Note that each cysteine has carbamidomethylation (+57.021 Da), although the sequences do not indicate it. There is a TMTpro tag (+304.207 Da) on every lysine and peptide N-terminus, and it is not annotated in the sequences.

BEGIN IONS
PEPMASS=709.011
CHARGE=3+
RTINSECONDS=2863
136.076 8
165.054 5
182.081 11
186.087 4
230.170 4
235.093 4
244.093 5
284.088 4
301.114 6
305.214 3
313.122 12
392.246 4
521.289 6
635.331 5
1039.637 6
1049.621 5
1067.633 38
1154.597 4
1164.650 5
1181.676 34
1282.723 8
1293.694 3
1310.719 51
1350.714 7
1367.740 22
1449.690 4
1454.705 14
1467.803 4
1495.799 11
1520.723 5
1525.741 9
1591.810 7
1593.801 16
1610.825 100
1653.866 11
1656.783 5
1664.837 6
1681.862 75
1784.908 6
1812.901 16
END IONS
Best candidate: SENKNEGQDAMMY (firm)
PTMs: only the fixed ones | Molecular formula: C76[13C]14H143N19[15N]4O31S2 | Matched intensity: 88% | Cleavages seen: 12 of 12 | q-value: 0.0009 | Source protein: Neuroplastin (Nptn, P97546) | Neutral mass: 2124.011 Da | Residues whose order the peaks leave open: none
What each peak is: 136.08 = imm(Y), 182.08 = y1, 186.09 = internal GQ, 244.09 = internal EN, 301.11 = internal NEG, 305.21 = cleaved tag, 313.12 = y2, 392.25 = b1, 521.29 = b2, 635.33 = b3, 1039.64 = a4, 1049.62 = b4-H2O, 1067.63 = b4, 1164.65 = b5-NH3, 1181.68 = b5, 1282.72 = a6, 1293.69 = b6-NH3, 1310.72 = b6, 1350.71 = b7-NH3, 1367.74 = b7, 1467.80 = a8, 1495.80 = b8, 1593.80 = b9-NH3, 1610.83 = b9, 1653.87 = a10, 1664.84 = b10-NH3, 1681.86 = b10, 1784.91 = a11, 1812.90 = b11

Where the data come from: organism=Rattus norvegicus. The sample: material: hippocampus; time: young adult (8 weeks old at start); tmt mix: ethanol gavage and water gavage rats; fraction: 16. Digest: trypsin. The instrument was Q Exactive HF.